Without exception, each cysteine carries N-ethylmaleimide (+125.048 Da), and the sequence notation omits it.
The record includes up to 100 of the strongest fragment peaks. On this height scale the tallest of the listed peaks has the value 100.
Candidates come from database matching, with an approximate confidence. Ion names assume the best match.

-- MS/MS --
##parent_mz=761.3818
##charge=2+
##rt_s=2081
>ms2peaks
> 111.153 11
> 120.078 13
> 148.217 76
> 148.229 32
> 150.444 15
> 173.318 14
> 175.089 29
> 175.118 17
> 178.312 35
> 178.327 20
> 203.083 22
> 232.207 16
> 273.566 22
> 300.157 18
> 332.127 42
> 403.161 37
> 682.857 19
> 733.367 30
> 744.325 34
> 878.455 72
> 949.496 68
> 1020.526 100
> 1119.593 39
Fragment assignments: 1020.526: y12, 878.455: y10, 949.496: y11, 332.127: b3, 1119.593: y13, 403.161: b4, 175.089: a2, 203.083: b2
Sequence: AMEAVAAGTTTSAGGVK (0.90)
Mods: none
Elemental formula: C62H108N18O24S
Precursor mass error: -0.9 ppm
Share of listed intensity explained: 52%
Bonds covered: 6 of 16
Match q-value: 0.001
Neutral mass: 1520.749 Da
Order taken from the database: A1-M2, G8-K17

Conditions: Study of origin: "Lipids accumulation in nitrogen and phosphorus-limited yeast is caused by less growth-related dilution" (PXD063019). Species listed for the study: Yarrowia lipolytica and Rhodotorula toruloides. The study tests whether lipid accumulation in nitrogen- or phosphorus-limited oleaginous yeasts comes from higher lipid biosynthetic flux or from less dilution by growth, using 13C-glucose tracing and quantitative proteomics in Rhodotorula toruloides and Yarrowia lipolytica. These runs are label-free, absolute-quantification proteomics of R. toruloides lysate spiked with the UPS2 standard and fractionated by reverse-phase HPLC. The sample: strain: IFO0880; material: cells; method: label-free data-dependent acquisition, Orbitrap Fusion Lumos. Digestion of the proteins employed trypsin. Tandem mass spectra were obtained by HCD.